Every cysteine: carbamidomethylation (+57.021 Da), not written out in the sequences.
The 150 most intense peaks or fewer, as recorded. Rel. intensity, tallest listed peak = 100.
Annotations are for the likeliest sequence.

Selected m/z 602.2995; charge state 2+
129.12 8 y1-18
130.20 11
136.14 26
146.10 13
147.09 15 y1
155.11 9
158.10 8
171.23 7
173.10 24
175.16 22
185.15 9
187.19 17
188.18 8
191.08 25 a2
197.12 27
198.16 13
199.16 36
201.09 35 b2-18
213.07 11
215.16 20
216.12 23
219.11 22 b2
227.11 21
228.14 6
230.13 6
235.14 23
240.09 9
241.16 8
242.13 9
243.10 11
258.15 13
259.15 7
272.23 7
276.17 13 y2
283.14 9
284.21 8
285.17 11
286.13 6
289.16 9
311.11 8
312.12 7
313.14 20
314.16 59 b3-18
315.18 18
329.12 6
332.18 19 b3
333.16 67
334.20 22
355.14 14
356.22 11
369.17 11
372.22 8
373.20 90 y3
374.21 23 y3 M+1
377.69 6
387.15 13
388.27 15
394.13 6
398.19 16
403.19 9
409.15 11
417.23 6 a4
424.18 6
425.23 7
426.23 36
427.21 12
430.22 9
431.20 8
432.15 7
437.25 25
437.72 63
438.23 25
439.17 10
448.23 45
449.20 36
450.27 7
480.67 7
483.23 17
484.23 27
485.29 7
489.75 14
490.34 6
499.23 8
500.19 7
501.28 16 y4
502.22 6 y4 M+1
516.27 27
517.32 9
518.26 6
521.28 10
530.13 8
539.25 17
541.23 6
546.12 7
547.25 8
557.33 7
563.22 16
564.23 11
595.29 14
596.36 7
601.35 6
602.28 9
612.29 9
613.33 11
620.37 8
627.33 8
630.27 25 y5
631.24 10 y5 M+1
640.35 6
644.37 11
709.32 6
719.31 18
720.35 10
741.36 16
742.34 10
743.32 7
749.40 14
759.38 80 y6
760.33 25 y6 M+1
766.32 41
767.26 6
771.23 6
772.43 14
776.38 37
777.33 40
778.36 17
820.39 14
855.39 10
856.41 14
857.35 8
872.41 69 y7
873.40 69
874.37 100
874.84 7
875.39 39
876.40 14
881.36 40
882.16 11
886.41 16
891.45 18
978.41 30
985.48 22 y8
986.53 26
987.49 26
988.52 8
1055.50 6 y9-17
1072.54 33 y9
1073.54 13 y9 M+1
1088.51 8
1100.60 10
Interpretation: MSLIEEQPEK
Estimated confidence: confident
Also possible: none close
PTMs: none | Molecular formula: C51H86N12O19S | Monoisotopic mass: 1202.5853 Da | Mass error: -0.7 ppm | Matched intensity: 23% | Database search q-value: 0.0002 | Protein: Alpha-1,4 glucan phosphorylase (Tery_0218, Q119W7) | Location: 428-437 | Species: Trichodesmium erythraeum | Observed mass: 1202.584 Da | Residues the ladder does not order: none

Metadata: In terms of species, the sample is from Trichodesmium erythraeum IMS101. The sample: strain: IMS101. Protein digestion was performed with trypsin. Measured on Orbitrap Fusion. Fragments were measured at unit resolution, so match them within 0.5 m/z.